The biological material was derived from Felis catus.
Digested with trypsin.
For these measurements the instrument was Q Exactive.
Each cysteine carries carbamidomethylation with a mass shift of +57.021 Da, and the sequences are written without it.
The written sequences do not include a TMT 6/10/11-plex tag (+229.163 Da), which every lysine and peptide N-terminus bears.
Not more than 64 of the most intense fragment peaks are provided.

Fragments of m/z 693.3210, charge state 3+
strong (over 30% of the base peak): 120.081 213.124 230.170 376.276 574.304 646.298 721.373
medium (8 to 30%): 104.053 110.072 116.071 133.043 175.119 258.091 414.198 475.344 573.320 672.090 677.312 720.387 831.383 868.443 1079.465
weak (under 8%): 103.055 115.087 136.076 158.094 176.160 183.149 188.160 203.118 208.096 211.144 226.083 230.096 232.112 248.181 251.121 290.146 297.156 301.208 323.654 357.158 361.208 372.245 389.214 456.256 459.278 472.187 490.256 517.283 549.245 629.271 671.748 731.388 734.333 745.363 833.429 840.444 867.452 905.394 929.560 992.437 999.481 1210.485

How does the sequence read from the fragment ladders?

Precursor (3+) at m/z 693.3210: neutral mass 2076.941 Da.

For the y series, read from the C-terminus and start from water plus a proton (19.018):
y1 175.119: +156.101 = R
y2 290.146: +115.027 = D
y3 389.214: +99.068 = V
y4 549.245: +160.031 = C(+57.02)
y5 646.298: +97.053 = P
y6 745.363: +99.065 = V
y7 905.394: +160.031 = C(+57.02)
y8 992.437: +87.043 = S
y9 1079.465: +87.028 = S
The last y ion falls 998.48 short of MH+, which corresponds to an open gap

The b-ion series, read from the N-terminus, with a start of 1.007 (one proton):
b1 301.208: +300.201 = A with the terminal +229.16
b2 372.245: +71.037 = A
b3 459.278: +87.033 = S
b4 574.304: +115.026 = a mass that would fit D
b5 721.373: +147.069 = F
b6 868.443: +147.070 = F
b7 999.481: +131.038 = M

What the steps support is AAS[gap 115.026]FFMSSCVPCVDR; they leave the rest open.

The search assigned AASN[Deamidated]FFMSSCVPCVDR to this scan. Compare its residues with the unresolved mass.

115.026: N[Deamidated], 115.027 by calculation
The whole peptide comes to 2076.927 Da, against 2076.941 measured.

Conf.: near certain, 98%
Fragment assignments: 104.05: imm(M); 120.08: imm(F); 133.04: imm(C(cam)); 158.09: y1-17; 175.12: y1; 230.10: internal PC-28; 230.17: tag ion; 258.09: internal PC; 290.15: y2; 301.21: b1; 323.65: y5^2; 357.16: internal CVP; 372.25: b2; 389.21: y3; 459.28: b3; 472.19: internal PCVD; 549.25: y4; 574.30: b4; 629.27: y5-17; 646.30: y5; 721.37: b5; 745.36: y6; 840.44: a6; 868.44: b6; 905.39: y7; 992.44: y8; 999.48: b7; 1079.47: y9